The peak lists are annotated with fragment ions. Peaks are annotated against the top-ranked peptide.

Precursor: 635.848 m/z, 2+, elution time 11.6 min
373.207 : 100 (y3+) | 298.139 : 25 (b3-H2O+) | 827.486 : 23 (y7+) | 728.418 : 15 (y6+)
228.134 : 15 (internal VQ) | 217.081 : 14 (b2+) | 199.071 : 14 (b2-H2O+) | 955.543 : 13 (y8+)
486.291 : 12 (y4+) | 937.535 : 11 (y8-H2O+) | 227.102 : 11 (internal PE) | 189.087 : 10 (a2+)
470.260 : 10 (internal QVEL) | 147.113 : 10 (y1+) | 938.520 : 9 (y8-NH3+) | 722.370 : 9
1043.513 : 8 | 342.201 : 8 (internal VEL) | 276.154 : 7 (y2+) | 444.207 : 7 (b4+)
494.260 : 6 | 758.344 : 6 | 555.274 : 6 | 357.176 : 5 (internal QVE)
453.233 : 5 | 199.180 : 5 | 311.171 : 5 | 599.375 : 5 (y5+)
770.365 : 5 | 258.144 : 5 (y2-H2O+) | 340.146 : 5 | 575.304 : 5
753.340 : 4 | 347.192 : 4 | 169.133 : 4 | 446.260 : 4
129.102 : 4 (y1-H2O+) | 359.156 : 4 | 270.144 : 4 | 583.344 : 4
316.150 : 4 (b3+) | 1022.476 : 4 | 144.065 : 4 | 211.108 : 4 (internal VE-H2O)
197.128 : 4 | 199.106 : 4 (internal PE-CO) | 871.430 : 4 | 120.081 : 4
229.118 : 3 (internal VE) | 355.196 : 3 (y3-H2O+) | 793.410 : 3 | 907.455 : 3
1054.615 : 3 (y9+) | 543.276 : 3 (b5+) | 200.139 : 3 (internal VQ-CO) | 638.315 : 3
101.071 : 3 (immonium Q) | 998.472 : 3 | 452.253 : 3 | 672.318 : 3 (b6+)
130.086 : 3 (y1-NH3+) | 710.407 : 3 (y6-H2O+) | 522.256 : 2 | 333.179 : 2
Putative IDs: {"DTVQVELIPEK": "99%"}
Modifications: none
Calculated mass: 1269.6816 Da
Cleavages seen: 9 of 10
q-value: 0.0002
Order taken from the database: D1-T2

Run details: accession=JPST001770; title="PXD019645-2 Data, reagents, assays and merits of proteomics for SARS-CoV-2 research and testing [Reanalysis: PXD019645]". Peptides were generated by digestion with trypsin. Acquired on Orbitrap Fusion Lumos.